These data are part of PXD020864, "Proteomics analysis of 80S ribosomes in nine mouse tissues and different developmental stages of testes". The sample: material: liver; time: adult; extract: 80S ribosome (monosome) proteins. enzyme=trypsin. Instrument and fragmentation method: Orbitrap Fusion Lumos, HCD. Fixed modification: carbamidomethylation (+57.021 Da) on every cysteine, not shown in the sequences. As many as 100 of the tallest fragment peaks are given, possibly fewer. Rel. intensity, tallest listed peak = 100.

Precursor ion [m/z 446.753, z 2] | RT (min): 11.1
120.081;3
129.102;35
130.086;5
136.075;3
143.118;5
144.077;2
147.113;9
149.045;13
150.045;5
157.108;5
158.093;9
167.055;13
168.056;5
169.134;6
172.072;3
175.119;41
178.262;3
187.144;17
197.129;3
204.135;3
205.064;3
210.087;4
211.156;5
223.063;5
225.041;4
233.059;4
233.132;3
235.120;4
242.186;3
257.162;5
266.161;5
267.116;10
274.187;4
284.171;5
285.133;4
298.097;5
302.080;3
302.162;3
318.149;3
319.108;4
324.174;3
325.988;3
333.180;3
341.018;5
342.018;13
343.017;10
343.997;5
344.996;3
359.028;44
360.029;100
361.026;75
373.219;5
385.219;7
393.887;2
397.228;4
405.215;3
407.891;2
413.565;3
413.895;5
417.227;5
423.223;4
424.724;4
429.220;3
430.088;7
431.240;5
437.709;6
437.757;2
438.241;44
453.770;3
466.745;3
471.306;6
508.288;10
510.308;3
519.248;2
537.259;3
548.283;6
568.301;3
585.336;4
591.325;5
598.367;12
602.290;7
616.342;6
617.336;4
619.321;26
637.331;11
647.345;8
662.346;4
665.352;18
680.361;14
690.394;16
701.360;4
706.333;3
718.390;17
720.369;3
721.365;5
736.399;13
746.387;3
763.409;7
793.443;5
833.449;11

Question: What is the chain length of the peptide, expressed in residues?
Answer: 7 residues in total.

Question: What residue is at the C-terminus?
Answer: It is arginine (R).

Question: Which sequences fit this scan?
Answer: RVEYAVR
Estimated confidence: very strong
Other contenders: nothing close

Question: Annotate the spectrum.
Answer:
136.075 imm Y
157.108 y_1-H2O
158.093 y_1-NH3
175.119 y_1
257.162 y_2-NH3
274.187 y_2
385.219 b_3
438.241 parent-NH3^2+
508.288 y_4
548.283 b_4
591.325 a_5
602.290 b_5-NH3
619.321 b_5
637.331 y_5
690.394 a_6
701.360 b_6-NH3
718.390 b_6
736.399 y_6
Another precursor seems to contribute: NGM(ox)ILKPHFHK/3 at m/z 446.58, with y_1 147.113, b_2 172.072, y_2 284.171, b_3 319.108, y_3 431.240, y_4 568.301, y_5 665.352, y_6 793.443